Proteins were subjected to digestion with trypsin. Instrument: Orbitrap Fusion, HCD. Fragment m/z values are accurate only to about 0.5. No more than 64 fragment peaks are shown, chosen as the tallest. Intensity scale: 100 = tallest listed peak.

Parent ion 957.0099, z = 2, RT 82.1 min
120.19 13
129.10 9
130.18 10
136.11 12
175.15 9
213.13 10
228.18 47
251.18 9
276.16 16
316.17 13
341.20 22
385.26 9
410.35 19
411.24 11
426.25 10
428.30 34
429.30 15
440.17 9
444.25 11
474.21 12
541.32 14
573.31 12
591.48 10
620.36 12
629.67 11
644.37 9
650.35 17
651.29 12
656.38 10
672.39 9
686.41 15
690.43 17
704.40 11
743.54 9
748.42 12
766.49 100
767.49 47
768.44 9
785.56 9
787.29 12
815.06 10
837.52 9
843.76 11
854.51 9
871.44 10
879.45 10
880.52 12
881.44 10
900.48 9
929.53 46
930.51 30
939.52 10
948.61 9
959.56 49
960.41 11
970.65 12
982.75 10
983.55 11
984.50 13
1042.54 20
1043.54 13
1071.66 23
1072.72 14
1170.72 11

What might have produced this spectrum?
LNLSLDSQLYPQISGHK - very strong

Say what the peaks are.
y1-H2O+ at 129.10 | imm Y at 136.11 | b2+ at 228.18 | y3+ or b3+ at 341.20 | b4-H2O+ at 410.35 | b4+ or y4+ at 428.30 | y5+ or b5+ at 541.32 | b6+ at 656.38 | b7+ or y13++ at 743.54 | y7-H2O+ at 748.42 | y7+ at 766.49 | y7+ M+1 at 767.49 | b8-NH3+ at 854.51 | b8+ at 871.44 | y16++ at 900.48 | y8+ at 929.53 | y8+ M+1 at 930.51 | b9+ at 984.50 | y9+ at 1042.54 | y9+ M+1 at 1043.54 | y10+ at 1170.72

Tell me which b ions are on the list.
b2, b6, b8 and b9.